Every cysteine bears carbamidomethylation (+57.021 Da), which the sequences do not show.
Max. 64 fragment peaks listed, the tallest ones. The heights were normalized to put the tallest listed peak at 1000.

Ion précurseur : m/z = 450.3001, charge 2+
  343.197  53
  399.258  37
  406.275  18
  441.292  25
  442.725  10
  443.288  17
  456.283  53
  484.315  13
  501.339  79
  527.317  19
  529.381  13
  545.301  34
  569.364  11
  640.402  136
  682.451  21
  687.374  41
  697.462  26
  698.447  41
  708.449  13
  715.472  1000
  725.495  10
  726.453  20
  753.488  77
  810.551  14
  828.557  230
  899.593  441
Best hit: AIK(hib)QIIK (moderate); or AIK(hib)QLIK (very low)
Fragment matches for the leading candidate:
343.197	internal K(hib)Q
399.258	b3
406.275	y6-NH3^2
441.292	p-H2O^2
456.283	internal IK(hib)Q
484.315	y4-NH3
501.339	y4
527.317	b4
569.364	internal IK(hib)QI
640.402	b5
698.447	y5-NH3
715.472	y5
725.495	a6
753.488	b6
828.557	y6
899.593	p

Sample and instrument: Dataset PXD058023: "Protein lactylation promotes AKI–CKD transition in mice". Sample origin: Mus musculus. Sample conditions: material: kidney. The protease used was trypsin. Mass spectrometer used: timsTOF Pro. The software merged each recognised isotope cluster into one peak at charge 1.